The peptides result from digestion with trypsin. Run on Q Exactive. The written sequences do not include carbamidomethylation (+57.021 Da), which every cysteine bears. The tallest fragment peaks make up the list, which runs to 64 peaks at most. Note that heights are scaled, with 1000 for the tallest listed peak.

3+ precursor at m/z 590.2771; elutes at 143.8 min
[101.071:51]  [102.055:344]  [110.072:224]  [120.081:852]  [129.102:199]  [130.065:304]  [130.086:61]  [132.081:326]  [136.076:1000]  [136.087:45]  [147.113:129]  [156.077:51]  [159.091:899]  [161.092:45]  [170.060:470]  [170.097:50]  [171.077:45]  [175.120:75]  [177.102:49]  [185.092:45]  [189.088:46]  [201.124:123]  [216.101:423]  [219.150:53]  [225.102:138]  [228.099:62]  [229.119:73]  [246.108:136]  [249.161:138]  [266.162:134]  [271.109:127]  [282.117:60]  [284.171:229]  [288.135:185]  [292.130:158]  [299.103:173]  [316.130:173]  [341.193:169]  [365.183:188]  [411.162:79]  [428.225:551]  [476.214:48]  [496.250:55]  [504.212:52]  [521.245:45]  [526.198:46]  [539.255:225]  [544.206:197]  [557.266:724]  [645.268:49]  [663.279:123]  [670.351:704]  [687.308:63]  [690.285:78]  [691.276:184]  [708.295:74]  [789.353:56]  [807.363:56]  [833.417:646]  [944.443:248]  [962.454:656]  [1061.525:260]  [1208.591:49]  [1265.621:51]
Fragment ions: y1 147.113, y2 284.171, y3 341.193, y4 428.225, y5 557.266, y6 670.351, y7 833.417, y8 962.454, y9 1061.525, y10 1208.591, y11 1265.621, b2 316.130, b4 504.212, b6 708.295, b7 807.363, y1-18 129.102, y1-17 130.086, y2-18 266.162, y5-18 539.255, y8-18 944.443, b6-18 690.285, b7-18 789.353, a2 288.135, a4 476.214, internal-TS-28 161.092, internal-TS-18 171.077, internal-TS 189.088, internal-VE-28 201.124, internal-TSG-18 228.099, internal-VE 229.119, internal-TSG 246.108, internal-SGH 282.117, internal-SGF 292.130, internal-ESGH 411.162, imm E 102.055, imm H 110.072, imm F 120.081, imm Y 136.076, imm W 159.091
First choice: WETSGFVEYIESGHK
Probability: 99%
Monoisotopic mass: 1767.8104 Da; Mass error: -0.5 ppm; Cleavages seen: 12 of 14; Residues the ladder does not order: W1-E2, T3-S4